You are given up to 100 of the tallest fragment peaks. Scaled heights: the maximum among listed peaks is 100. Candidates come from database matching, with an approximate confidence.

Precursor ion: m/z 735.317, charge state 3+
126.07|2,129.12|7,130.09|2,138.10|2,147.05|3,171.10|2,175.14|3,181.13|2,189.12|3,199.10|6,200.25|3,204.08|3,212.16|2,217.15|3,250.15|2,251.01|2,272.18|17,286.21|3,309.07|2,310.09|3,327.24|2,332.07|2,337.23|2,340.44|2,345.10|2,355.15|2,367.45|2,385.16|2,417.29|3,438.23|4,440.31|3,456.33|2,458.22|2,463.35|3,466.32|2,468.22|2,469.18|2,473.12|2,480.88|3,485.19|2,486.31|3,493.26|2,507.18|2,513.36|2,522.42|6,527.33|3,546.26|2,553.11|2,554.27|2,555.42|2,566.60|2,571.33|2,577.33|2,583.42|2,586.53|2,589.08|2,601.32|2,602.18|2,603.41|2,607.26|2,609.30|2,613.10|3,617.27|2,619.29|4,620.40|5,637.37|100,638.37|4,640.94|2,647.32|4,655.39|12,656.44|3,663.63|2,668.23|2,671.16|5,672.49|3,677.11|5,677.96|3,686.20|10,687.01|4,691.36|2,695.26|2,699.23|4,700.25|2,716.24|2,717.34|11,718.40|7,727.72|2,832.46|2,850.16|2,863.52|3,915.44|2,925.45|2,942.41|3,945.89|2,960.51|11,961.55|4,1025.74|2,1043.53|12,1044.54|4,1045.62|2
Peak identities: {"147.05": "y1", "417.29": "y3", "647.32": "y5", "863.52": "y7", "960.51": "y8", "571.33": "y9²⁺", "217.15": "b2", "717.34": "y6-NH3", "1043.53": "y9-H3PO4", "522.42": "y9-H3PO4²⁺", "672.49": "y12-H3PO4²⁺", "199.10": "b2-H2O", "617.27": "b6-H2O", "189.12": "a2", "961.55": "y8 13C", "1044.54": "y9-H3PO4 13C"}
Peptide: ESSSEDQTAKT(ph)PESTENRK 98%
Modifications: phosphorylation on T11 | Cleavages seen: 7 of 18 | Source protein: Protein PRRC2C (Prrc2c, Q3TLH4) | Residues: 348-366 | Species: Mus musculus | Neutral mass: 2202.929 Da | Residues the ladder does not order: E1-S2, S3-K10, E13-S14, T15-E16, N17-R18

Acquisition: Sample species: Mus musculus. Source instrument: Orbitrap Fusion Lumos. Fragment m/z values are accurate only to about 0.5.